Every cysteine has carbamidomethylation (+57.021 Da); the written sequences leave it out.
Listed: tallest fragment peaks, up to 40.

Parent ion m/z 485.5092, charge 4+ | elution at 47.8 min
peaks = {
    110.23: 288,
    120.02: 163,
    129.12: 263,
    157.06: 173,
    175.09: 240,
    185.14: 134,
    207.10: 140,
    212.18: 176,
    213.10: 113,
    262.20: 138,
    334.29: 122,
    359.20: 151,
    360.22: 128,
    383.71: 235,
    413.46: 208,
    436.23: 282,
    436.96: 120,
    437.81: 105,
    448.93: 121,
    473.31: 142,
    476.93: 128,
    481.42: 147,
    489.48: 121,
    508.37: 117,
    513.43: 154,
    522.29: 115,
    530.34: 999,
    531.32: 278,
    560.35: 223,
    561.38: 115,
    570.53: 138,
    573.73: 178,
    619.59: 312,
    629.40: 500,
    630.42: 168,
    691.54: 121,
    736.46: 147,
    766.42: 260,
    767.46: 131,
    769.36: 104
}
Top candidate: KDDKAGSPNFLHVGIANR
Conf.: 0.99
Formula: C84H135N27O26
Precursor error: +0.3 ppm
Bond coverage: 9 of 17
Stretches of unproven order: K1-D3, K4-A5, G6-S7, P8-L11, A16-N17
Labelled peaks:
110.23 imm. H
120.02 imm. F
175.09 y1
359.20 b3
360.22 y3
383.71 y7^2+
473.31 y4
530.34 y5
531.32 y5 isotope
619.59 y11^2+
629.40 y6
630.42 y6 isotope
691.54 y13^2+
766.42 y7
767.46 y7 isotope

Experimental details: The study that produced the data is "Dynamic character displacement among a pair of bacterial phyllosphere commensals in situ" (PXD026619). Species in the dataset: Rhizobium sp. Leaf68 and Sphingomonas sp. Leaf257. The digest was prepared with trypsin. Precursors were fragmented using HCD; instrument: Orbitrap Fusion. The fragment scans are low resolution (about ±0.5 m/z).